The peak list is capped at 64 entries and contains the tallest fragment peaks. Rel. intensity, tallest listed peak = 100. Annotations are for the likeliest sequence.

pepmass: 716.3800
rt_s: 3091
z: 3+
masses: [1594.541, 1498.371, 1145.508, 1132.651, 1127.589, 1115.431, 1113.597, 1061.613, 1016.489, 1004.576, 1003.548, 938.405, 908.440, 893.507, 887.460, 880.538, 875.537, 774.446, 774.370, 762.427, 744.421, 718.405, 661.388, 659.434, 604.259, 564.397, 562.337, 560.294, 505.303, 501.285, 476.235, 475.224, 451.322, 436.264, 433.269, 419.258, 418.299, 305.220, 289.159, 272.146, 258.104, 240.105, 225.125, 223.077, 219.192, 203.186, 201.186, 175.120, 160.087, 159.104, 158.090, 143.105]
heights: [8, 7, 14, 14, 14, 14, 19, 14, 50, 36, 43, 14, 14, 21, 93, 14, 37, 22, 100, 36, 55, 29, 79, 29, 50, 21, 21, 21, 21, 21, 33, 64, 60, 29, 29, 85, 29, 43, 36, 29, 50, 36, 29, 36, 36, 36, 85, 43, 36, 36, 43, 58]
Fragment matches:
| m/z | ion |
|---|---|
| 175.120 | y1 +R |
| 289.159 | y2 +N |
| 475.224 | y4 +GE |
| 604.259 | y5 +E |
| 774.370 | y7 +GI |
| 887.460 | y8 +L |
| 1016.489 | y9 +E |
| 419.258 | b1 +(+304.21)-N |
| 661.388 | b3 +LE |
| 762.427 | b4 +T |
| 158.090 | y1-NH3 |
| 744.421 | b4-H2O |
Top hit: (+304.21)-NLETLQQELGIEGENR
Est. probability: 99%
Mods: an iTRAQ 8-plex tag on the N-terminus
Chemical formula: C83[13C]7H151N26[15N]O33
Calculated monoisotopic mass: 2146.1173 Da
Bonds covered: 10 of 15
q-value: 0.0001
Source protein: Mitochondrial inner membrane m-AAA protease component AFG3L2 (AFG3L2, Q9Y4W6)
Protein positions: 225-240
Precursor neutral mass: 2146.118 Da
Residues the ladder does not order: L2-E3, L5-Q7, G10-I11, G13-E14

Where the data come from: The biological source of the sample is Homo sapiens. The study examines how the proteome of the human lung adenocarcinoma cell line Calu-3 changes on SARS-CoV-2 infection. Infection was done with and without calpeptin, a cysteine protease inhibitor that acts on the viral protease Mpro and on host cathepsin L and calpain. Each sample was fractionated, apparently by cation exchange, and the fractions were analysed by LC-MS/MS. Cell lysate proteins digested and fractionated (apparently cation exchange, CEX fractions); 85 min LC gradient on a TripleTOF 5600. Sample conditions: strain: Calu-3; material: cells. Digested with trypsin. Instrument for these spectra: TripleTOF 5600.